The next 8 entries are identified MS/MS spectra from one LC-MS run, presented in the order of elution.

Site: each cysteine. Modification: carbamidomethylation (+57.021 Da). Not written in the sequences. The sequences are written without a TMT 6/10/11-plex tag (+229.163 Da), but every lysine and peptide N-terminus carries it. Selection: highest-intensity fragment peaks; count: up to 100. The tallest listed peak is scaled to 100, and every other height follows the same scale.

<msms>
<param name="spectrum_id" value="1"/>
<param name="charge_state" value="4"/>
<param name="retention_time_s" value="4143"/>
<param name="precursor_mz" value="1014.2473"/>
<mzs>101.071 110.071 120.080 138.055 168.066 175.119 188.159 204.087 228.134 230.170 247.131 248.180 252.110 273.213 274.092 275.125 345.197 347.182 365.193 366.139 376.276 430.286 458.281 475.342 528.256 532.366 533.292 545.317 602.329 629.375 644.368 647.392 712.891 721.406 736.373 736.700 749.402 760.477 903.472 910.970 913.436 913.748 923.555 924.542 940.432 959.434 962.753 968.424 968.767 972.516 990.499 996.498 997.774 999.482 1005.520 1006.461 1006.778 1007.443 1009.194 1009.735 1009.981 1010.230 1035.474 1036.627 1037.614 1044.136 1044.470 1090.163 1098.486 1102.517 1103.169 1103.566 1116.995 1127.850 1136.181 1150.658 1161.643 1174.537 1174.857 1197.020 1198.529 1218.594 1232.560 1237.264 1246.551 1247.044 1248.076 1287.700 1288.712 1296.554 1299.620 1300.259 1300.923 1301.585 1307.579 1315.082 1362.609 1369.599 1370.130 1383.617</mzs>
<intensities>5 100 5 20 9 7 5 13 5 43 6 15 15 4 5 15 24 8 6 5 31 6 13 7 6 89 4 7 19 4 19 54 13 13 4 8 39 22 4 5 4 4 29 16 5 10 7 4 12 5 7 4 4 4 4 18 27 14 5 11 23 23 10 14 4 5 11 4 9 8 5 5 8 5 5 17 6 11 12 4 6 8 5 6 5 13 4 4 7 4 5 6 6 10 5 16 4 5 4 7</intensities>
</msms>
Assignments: y1 +K at 376.28 | y2 +V at 475.34 | y3 +G at 532.37 | y4 +N(+0.98) at 647.39 | y5 +I at 760.48 | y6 +Y at 923.56 | y7 +I at 1036.63 | y8 +N at 1150.66 | y9 +H at 1287.70 | y9^2+ at 644.37 | y10^2+ +H at 712.89 | y13^2+ +CVH at 910.97 | y16^3+ +DRD at 736.37 | b1 +D at 345.20 | b2 +L at 458.28 | b3 +S at 545.32 | b4 +G at 602.33 | b5 +F at 749.40 | b7 +PG at 903.47 | b8 +S at 990.50 | b18^2+ at 1117.00 | b19^2+ +C at 1197.02 | b20^2+ +V at 1246.55 | b21^2+ +H at 1315.08 | b22^2+ +H at 1383.62 | b23^3+ +H at 968.42 | b24^3+ +N at 1006.46 | b25^3+ +I at 1044.14 | b26^3+ +Y at 1098.49 | b27^3+ +I at 1136.18 | b28^3+ +N(+0.98) at 1174.54 | y4-H2O at 629.38 | b8-H2O at 972.52 | a2 at 430.29 | a5 at 721.41 | precursor-NH3^4+ at 1009.74 | internal LN at 228.13 | internal HH-CO at 247.13 | internal HN at 252.11 | internal HH at 275.13 | internal HNI at 365.19 | internal HNIY at 528.26 | imm Q at 101.07 | imm H at 110.07 | imm F at 120.08 | tag ion at 230.17 | b23^3+ M+1 at 968.77 | precursor-NH3^4+ M+1 at 1009.98 | precursor-NH3^4+ M+2 at 1010.23 | b25^3+ M+1 at 1044.47 | b20^2+ M+1 at 1247.04 | y9 M+1 at 1288.71
Suggested sequence: DLSGFPGSLNQQEEDDRDCVHHHNIYIN(+0.98)GVK selected as M+1 [0.90]
From protein: Alpha-2-macroglobulin (A2M, A0A8C0PDB0)

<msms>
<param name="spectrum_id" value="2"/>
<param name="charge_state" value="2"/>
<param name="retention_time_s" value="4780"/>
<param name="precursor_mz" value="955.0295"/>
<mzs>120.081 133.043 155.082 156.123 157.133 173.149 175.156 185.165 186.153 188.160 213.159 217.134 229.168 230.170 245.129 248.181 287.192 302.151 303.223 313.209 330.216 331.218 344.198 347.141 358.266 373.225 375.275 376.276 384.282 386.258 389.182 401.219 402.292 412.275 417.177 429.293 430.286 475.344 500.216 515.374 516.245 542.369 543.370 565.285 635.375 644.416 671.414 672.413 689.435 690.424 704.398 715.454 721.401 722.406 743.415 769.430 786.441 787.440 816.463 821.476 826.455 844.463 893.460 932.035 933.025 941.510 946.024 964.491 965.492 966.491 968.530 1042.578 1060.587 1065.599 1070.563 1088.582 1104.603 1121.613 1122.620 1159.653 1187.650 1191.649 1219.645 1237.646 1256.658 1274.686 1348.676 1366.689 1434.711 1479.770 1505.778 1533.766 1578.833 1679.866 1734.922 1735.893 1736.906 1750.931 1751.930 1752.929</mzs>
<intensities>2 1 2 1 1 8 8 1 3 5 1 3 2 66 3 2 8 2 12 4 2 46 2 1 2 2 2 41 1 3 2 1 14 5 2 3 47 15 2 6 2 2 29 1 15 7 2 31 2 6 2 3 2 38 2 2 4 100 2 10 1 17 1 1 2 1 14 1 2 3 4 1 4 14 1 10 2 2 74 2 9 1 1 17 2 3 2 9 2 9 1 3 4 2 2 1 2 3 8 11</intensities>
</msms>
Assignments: y1 +K at 376.28 | y2 +V at 475.34 | y3 +C at 635.38 | y4 +S at 722.41 | y5 +V at 821.48 | y7 +PF at 1065.60 | y8 +G at 1122.62 | y9 +N(+0.98) at 1237.65 | y10 +E at 1366.69 | y11 +L at 1479.77 | y12 +V at 1578.83 | b1 +T at 331.22 | b2 +V at 430.29 | b3 +L at 543.37 | b4 +E at 672.41 | b5 +N(+0.98) at 787.44 | b6 +G at 844.46 | b7 +P at 941.51 | b8 +F at 1088.58 | b9 +V at 1187.65 | b10 +S at 1274.69 | b11 +C at 1434.71 | y1-H2O at 358.27 | y4-H2O at 704.40 | y8-H2O at 1104.60 | y9-H2O at 1219.65 | y10-H2O at 1348.68 | b2-H2O at 412.28 | b5-H2O at 769.43 | b6-H2O at 826.46 | b8-H2O at 1070.56 | a1 at 303.22 | a2 at 402.29 | a3 at 515.37 | a4 at 644.42 | a6 at 816.46 | a8 at 1060.59 | a9 at 1159.65 | precursor-H2O^2+ at 946.02 | internal GP at 155.08 | internal VL-CO at 185.17 | internal VL at 213.16 | internal PF-CO at 217.13 | internal PF at 245.13 | internal GPF at 302.15 | internal PFV at 344.20 | internal VSC at 347.14 | internal GPFV at 401.22 | internal N(+0.98)GPF at 417.18 | imm F at 120.08 | imm C(cam) at 133.04 | tag ion at 230.17
Suggested sequence: TVLEN(+0.98)GPFVSCVK [0.99]

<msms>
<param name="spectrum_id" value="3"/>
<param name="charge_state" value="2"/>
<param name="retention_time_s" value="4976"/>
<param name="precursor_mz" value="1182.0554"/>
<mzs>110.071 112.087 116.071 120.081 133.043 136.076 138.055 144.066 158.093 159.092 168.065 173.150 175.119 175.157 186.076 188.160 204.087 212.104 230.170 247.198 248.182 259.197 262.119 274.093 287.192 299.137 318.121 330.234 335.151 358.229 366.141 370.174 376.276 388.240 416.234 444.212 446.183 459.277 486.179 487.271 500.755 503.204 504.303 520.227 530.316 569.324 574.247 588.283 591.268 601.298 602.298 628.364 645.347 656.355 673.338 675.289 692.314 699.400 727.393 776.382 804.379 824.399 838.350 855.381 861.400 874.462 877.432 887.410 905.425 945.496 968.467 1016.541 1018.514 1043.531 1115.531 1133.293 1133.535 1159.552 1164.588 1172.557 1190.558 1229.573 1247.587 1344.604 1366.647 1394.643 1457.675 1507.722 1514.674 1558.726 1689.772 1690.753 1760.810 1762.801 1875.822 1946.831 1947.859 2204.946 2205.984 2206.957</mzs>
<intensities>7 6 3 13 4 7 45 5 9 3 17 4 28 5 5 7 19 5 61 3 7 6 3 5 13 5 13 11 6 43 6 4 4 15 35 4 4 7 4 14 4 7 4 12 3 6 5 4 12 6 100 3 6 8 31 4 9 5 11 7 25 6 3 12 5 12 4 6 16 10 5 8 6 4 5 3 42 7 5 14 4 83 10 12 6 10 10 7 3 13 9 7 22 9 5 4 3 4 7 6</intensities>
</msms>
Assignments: y1 +R at 175.12 | y2 +C at 335.15 | y4 +GQ at 520.23 | y5 +A at 591.27 | y6 +T at 692.31 | y7 +Y at 855.38 | y8 +I at 968.47 | y9 +F at 1115.53 | y10 +G at 1172.56 | y11 +G at 1229.57 | y12 +D at 1344.60 | y13 +L at 1457.68 | y14 +T at 1558.73 | y15 +M at 1689.77 | y16 +A at 1760.81 | y17 +D at 1875.82 | b1 +G at 287.19 | b2 +E at 416.23 | b3 +A at 487.27 | b4 +D at 602.30 | b5 +A at 673.34 | b6 +M at 804.38 | b7 +T at 905.43 | b8 +L at 1018.51 | b9 +D at 1133.54 | b10 +G at 1190.56 | b11 +G at 1247.59 | b12 +F at 1394.64 | b13 +I at 1507.72 | y1-NH3 at 158.09 | y2-NH3 at 318.12 | y3-NH3 at 446.18 | y4-NH3 at 503.20 | y5-NH3 at 574.25 | y6-NH3 at 675.29 | y7-NH3 at 838.35 | b7-H2O at 887.41 | a1 at 259.20 | a2 at 388.24 | a3 at 459.28 | a6 at 776.38 | a7 at 877.43 | a12 at 1366.65 | internal GGF at 262.12 | imm R-NH3 at 112.09 | imm F at 120.08 | imm C(cam) at 133.04 | imm Y at 136.08 | tag ion at 230.17
Suggested sequence: GEADAMTLDGGFIYTAGQCR selected as M+1 [0.99]

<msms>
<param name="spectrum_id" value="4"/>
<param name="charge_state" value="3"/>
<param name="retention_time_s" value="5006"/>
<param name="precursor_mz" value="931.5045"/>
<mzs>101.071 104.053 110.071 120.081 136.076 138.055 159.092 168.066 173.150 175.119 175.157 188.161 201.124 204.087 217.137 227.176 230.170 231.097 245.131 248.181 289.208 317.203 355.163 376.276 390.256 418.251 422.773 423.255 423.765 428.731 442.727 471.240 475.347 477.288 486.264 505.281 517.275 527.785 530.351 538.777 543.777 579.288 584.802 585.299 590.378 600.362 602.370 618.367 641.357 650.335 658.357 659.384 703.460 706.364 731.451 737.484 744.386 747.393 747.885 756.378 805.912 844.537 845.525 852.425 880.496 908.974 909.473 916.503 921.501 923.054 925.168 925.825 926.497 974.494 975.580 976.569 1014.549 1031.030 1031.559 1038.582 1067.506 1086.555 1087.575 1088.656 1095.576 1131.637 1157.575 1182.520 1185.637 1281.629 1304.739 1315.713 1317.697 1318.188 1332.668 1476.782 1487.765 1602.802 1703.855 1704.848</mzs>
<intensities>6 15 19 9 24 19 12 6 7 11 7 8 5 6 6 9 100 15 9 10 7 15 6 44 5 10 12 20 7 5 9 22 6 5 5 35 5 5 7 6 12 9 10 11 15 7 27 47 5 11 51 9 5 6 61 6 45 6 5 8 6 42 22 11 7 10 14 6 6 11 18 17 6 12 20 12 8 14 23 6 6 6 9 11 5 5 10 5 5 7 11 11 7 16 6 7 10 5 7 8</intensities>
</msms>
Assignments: y1 +K at 376.28 | y3 +PE at 602.37 | y5^2+ +SR at 423.26 | y7 +GE at 1031.56 | y10 +ANV at 1315.71 | y10^2+ at 658.36 | y12 +GD at 1487.77 | y12^2+ at 744.39 | y13 +D at 1602.80 | y14 +T at 1703.86 | y14^2+ at 852.43 | y15^2+ +L at 908.97 | y16^2+ +M at 974.49 | y17^2+ +I at 1031.03 | y18^2+ +I at 1087.58 | b1 +S at 317.20 | b2 +T at 418.25 | b3 +S at 505.28 | b4 +I at 618.37 | b5 +I at 731.45 | b6 +I at 844.54 | b7 +M at 975.58 | b8 +L at 1088.66 | b10 +TD at 1304.74 | b12 +GD at 1476.78 | b19^2+ at 1095.58 | y7-NH3 at 1014.55 | b4-H2O at 600.36 | b19-H2O^2+ at 1086.56 | a1 at 289.21 | a2 at 390.26 | a3 at 477.29 | a5 at 703.46 | precursor-H2O^3+ at 925.17 | internal SI at 201.12 | internal IM-CO at 217.14 | internal II at 227.18 | internal IM at 245.13 | imm M at 104.05 | tag ion at 230.17 | y15^2+ M+1 at 909.47 | y14 M+1 at 1704.85
Suggested sequence: STSIIIMLTDGDANVGESRPEK selected as M+1 [0.99]
From protein: Inter-alpha-trypsin inhibitor heavy chain H3 (ITIH3, A0A8P0SJ97)

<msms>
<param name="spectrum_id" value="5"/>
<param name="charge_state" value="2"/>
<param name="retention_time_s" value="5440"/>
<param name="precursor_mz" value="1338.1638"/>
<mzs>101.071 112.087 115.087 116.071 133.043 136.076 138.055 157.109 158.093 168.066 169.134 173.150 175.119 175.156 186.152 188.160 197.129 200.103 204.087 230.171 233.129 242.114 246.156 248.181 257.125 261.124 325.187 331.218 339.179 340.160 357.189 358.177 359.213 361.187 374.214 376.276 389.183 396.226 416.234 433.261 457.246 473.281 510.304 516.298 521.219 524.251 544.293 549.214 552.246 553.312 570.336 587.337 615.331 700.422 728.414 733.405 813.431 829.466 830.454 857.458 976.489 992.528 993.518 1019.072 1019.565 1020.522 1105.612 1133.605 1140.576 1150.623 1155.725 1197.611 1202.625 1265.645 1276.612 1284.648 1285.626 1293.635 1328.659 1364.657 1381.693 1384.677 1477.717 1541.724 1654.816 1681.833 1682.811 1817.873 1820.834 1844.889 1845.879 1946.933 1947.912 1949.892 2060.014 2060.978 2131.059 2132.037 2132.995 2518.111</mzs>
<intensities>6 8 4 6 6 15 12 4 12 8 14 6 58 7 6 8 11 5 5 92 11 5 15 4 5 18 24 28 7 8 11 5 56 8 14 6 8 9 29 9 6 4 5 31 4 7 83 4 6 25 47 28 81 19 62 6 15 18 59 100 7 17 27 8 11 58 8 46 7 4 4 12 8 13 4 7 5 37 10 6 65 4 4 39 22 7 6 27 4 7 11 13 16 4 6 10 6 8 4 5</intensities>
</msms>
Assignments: y1 +R at 175.12 | y2 +A at 246.16 | y3 +Q at 374.21 | y4 +V at 473.28 | y5 +P at 570.34 | y6 +Y at 733.41 | y7 +P at 830.45 | y8 +Y at 993.52 | y9 +F at 1140.58 | y10 +G at 1197.61 | y11 +S at 1284.65 | y12 +P at 1381.69 | y13 +C at 1541.72 | y14 +L at 1654.82 | y15 +Y at 1817.87 | y17 +LE at 2060.01 | b1 +E at 359.21 | b2 +G at 416.23 | b3 +Q at 544.29 | b4 +A at 615.33 | b5 +L at 728.41 | b6 +E at 857.46 | b7 +Y at 1020.52 | b8 +L at 1133.61 | b9 +C at 1293.64 | b11 +PS at 1477.72 | b14 +GFY at 1844.89 | y1-H2O at 157.11 | y1-NH3 at 158.09 | y3-NH3 at 357.19 | y5-NH3 at 553.31 | y7-NH3 at 813.43 | y8-NH3 at 976.49 | y12-NH3 at 1364.66 | b9-NH3 at 1276.61 | a1 at 331.22 | a3 at 516.30 | a4 at 587.34 | a5 at 700.42 | a6 at 829.47 | a7 at 992.53 | a8 at 1105.61 | a9 at 1265.65 | precursor-H2O^2+ at 1328.66 | internal PV-CO at 169.13 | internal PV at 197.13 | internal QA at 200.10 | internal YP-CO at 233.13 | internal PSG at 242.11 | internal GQA at 257.13 | internal YP at 261.12 | internal PVQ at 325.19 | internal PYP at 358.18 | internal PSGF at 389.18 | internal PVQA at 396.23 | internal PYPV at 457.25 | internal PSGFY at 552.25 | imm Q at 101.07 | imm R-NH3 at 112.09 | imm C(cam) at 133.04 | imm Y at 136.08 | tag ion at 230.17 | b14 M+1 at 1845.88
Suggested sequence: EGQALEYLCPSGFYPYPVQAR selected as M+1 [0.99]
From protein: Complement factor B (CFB, A0A8C0RS56)

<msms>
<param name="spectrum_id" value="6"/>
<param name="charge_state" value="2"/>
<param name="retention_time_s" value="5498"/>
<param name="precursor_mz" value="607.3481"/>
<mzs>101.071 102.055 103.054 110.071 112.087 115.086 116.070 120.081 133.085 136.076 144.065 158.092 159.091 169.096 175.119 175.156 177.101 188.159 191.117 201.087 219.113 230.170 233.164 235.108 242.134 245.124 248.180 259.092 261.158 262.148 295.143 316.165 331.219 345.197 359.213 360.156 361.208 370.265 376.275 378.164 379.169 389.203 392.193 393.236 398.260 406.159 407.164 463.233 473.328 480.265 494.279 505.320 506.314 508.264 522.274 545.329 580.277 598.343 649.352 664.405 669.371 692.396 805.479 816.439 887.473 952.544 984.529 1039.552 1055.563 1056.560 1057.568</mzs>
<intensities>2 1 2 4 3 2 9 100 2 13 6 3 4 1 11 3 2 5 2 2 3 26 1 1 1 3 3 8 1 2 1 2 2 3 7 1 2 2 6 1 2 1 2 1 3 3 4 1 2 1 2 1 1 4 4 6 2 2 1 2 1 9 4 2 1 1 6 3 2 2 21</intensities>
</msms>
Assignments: y1 +R at 175.12 | y2 +S at 262.15 | y5 +FIF at 669.37 | y6 +F at 816.44 | y7 +A at 887.47 | b2 +PA at 398.26 | b3 +F at 545.33 | b4 +F at 692.40 | b5 +I at 805.48 | b6 +F at 952.54 | y1-NH3 at 158.09 | y2-NH3 at 245.12 | y3-NH3 at 392.19 | a2 at 370.27 | a4 at 664.41 | precursor-H2O^2+ at 598.34 | internal AF-CO at 191.12 | internal AF at 219.11 | internal FI-CO at 233.16 | internal FS at 235.11 | internal FI at 261.16 | internal FF at 295.14 | imm R-NH3 at 112.09 | imm F at 120.08 | tag ion at 230.17
Suggested sequence: PAFFIFSR [0.99]

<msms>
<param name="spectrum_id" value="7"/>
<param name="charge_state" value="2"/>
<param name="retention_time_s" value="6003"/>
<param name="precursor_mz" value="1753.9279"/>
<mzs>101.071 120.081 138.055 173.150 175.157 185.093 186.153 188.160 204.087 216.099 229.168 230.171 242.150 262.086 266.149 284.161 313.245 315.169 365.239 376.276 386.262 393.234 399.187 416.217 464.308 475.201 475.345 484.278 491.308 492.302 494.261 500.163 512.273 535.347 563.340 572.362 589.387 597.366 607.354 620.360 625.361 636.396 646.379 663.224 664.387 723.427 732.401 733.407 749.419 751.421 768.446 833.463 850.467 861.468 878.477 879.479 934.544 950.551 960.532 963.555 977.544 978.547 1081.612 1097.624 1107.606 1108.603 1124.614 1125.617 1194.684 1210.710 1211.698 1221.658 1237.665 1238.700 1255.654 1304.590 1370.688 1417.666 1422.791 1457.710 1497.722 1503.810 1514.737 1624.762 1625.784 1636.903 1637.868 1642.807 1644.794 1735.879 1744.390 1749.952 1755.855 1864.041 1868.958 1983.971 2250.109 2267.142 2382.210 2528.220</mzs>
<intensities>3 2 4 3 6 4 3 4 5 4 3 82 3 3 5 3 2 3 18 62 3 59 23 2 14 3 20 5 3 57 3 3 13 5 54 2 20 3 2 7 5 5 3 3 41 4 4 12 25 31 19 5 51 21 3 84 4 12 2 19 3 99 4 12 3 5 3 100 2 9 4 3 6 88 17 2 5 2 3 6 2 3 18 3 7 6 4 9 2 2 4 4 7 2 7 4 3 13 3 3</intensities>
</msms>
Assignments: y1 +K at 376.28 | y2 +V at 475.35 | y3 +N at 589.39 | y4 +C at 749.42 | y5 +T at 850.47 | y6 +I at 963.56 | y8 +EY at 1255.65 | y9 +D at 1370.69 | y10 +S at 1457.71 | y11 +G at 1514.74 | y12 +Q at 1642.81 | y14 +II at 1868.96 | y18 at 2267.14 | b1 +Y at 393.23 | b2 +V at 492.30 | b3 +A at 563.34 | b4 +T at 664.39 | b5 +S at 751.42 | b6 +Q at 879.48 | b7 +V at 978.55 | b8 +F at 1125.62 | b9 +L at 1238.70 | b11 +PS at 1422.79 | b14 +VDI at 1749.95 | y3-NH3 at 572.36 | y11-NH3 at 1497.72 | y12-NH3 at 1625.78 | y18-NH3 at 2250.11 | b4-H2O at 646.38 | b5-H2O at 733.41 | b6-H2O at 861.47 | b7-H2O at 960.53 | b8-H2O at 1107.61 | a1 at 365.24 | a2 at 464.31 | a3 at 535.35 | a4 at 636.40 | a5 at 723.43 | a7 at 950.55 | a8 at 1097.62 | a9 at 1210.71 | internal PS at 185.09 | internal SQ at 216.10 | internal IQ at 242.15 | internal TC at 262.09 | internal PSV-H2O at 266.15 | internal PSV at 284.16 | internal SQV at 315.17 | internal PSVD at 399.19 | internal TSQV at 416.22 | internal PSVDI at 512.27 | internal PSVDII at 625.36 | imm Q at 101.07 | imm F at 120.08 | tag ion at 230.17 | b8-H2O M+1 at 1108.60
Suggested sequence: YVATSQVFLPSVDIIQGSDEYITCNVK selected as M+2 [0.99]

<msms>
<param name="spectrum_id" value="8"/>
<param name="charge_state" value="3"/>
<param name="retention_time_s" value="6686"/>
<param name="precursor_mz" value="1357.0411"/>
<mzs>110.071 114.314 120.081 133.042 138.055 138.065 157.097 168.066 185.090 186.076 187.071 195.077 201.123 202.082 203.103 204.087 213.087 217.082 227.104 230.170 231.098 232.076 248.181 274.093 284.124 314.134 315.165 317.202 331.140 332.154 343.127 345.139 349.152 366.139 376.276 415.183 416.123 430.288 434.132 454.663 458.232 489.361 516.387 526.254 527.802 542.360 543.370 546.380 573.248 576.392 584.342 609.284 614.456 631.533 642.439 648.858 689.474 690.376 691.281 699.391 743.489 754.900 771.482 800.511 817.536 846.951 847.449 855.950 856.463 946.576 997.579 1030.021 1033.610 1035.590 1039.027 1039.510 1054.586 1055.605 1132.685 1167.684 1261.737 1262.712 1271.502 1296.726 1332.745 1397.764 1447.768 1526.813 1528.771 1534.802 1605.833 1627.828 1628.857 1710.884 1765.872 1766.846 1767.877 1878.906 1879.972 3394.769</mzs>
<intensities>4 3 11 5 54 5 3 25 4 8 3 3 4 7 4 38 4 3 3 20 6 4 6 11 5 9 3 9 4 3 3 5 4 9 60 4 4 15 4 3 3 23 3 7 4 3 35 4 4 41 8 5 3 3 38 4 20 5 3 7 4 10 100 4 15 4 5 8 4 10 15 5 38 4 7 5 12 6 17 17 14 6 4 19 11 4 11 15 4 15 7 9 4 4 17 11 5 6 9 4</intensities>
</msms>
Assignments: y1 +K at 376.28 | y2 +L at 489.36 | y3 +S at 576.39 | y4 +L at 689.47 | y5 +Q at 817.54 | y6 +E at 946.58 | y7 +S at 1033.61 | y8 +V at 1132.69 | y9 +E at 1261.74 | y10 +A at 1332.75 | y11 +D at 1447.77 | y12 +S at 1534.80 | y13 +A at 1605.83 | y14 +C at 1765.87 | b1 +S at 317.20 | b2 +L at 430.29 | b3 +L at 543.37 | b4 +V at 642.44 | b5 +E at 771.48 | b7 +PE at 997.58 | b8 +G at 1054.59 | b9 +L at 1167.68 | b10 +E at 1296.73 | b11 +T at 1397.76 | b12 +E at 1526.81 | y5-NH3 at 800.51 | b14-H2O at 1710.88 | a5 at 743.49 | internal TT-H2O at 185.09 | internal EG at 187.07 | internal SL at 201.12 | internal NS at 202.08 | internal TT at 203.10 | internal ET-H2O at 213.09 | internal SE at 217.08 | internal EP at 227.10 | internal ET at 231.10 | internal CA at 232.08 | internal PEG at 284.12 | internal NSL at 315.17 | internal FNS-H2O at 331.14 | internal SEQ at 345.14 | internal FNS at 349.15 | internal DAEV at 415.18 | internal CASD at 434.13 | internal PEGLE at 526.25 | imm F at 120.08 | imm C(cam) at 133.04 | tag ion at 230.17
Suggested sequence: SLLVEPEGLETETTFNSLLCASDAEVSEQLSLK selected as M+1 [0.98]
From protein: Alpha-2-macroglobulin (A2M, A0A8C0PDB0)

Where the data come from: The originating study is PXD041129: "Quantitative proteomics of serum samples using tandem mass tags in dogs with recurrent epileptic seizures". Sample organism: Canis lupus. Sample details: material: serum. The digesting enzyme was trypsin. Acquisition was done on Q Exactive.